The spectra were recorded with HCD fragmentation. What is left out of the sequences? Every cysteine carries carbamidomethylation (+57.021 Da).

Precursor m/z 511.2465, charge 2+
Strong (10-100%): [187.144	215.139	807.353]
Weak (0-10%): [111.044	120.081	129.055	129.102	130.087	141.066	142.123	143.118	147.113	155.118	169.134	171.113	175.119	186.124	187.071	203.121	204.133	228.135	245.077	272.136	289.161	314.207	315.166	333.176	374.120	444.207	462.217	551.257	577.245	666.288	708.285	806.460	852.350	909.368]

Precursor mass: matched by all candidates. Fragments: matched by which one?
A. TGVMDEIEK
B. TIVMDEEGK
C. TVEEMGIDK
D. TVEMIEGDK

Best fit: B
Matched fragment ions of the b and y series: 1 for A, 9 for B, 1 for C and 1 for D.

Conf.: almost certain
Fragment ions:
mz,ion
187.144,a_2
215.139,b_2
807.353,y_7
708.285,y_6
129.102,y_1-H2O
204.133,y_2
462.217,y_4
577.245,y_5
315.166,y_3-H2O
444.207,y_4-H2O
333.176,y_3
245.077,int. DE
186.124,y_2-H2O
374.120,int. DEE
147.113,y_1
314.207,b_3
187.071,int. EG
130.087,y_1-NH3